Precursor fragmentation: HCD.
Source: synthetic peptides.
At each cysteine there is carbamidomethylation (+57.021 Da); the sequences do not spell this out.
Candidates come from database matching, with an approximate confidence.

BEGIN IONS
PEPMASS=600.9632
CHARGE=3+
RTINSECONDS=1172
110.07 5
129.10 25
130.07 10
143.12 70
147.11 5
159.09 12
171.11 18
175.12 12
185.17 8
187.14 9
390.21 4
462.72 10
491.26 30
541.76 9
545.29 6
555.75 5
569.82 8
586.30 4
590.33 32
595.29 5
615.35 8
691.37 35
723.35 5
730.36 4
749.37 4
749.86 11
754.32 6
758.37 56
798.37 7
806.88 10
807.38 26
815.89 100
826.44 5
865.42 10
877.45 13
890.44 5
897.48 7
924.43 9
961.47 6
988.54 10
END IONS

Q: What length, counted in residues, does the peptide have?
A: Length: 16 residues.

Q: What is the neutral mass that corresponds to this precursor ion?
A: From (m/z − 1.00728) × 3 we get 1799.868 Da.

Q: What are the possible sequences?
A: AVDGSRHSNWTVTNTR (99%)

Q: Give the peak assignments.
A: [(110.07, "immonium H"), (143.12, "a2"), (159.09, "immonium W"), (171.11, "b2"), (175.12, "y1"), (390.21, "y3"), (462.72, "b9(2+)"), (491.26, "y4"), (555.75, "b10(2+)"), (586.30, "b6"), (590.33, "y5"), (595.29, "parent-NH3(3+)"), (691.37, "y6"), (723.35, "b7"), (749.37, "y13-H2O(2+)"), (749.86, "y13-NH3(2+)"), (758.37, "y13(2+)"), (806.88, "y14-H2O(2+)"), (807.38, "y14-NH3(2+)"), (815.89, "y14(2+)"), (865.42, "y15(2+)"), (877.45, "y7"), (924.43, "b9")]

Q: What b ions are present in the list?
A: b2, b6, b7, b9 and b10.